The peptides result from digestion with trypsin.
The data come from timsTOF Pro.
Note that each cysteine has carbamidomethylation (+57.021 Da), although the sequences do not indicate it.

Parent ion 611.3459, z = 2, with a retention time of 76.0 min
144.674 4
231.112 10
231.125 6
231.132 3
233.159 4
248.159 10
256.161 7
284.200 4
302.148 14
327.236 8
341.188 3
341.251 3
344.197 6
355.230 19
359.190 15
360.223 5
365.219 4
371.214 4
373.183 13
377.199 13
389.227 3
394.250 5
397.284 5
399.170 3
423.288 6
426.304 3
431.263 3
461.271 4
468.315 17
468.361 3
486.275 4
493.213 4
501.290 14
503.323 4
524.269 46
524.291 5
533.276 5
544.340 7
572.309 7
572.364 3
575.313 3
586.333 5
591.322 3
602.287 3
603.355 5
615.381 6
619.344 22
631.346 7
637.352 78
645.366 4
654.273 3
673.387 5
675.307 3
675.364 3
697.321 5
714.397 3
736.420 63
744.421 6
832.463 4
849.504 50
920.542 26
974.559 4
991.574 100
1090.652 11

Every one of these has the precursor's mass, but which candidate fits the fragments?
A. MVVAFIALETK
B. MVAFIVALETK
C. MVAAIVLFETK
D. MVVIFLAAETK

The answer is C, MVAAIVLFETK. How many b and y ions does each candidate match? 5 for A, 7 for B, 12 for C and 5 for D.

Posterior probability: 99%
Fragment matches: 991.57 y9, 637.35 y5, 736.42 y6, 849.50 y7, 524.27 y4, 920.54 y8, 619.34 y5-H2O, 355.23 internal-VAAI, 359.19 y3-H2O, 302.15 b3, 373.18 b4, 377.20 y3, 1090.65 y10, 248.16 y2, 231.11 b2, 360.22 internal-VLF, 832.46 y7-NH3, 486.28 b5, 974.56 y9-NH3, 231.13 y2-NH3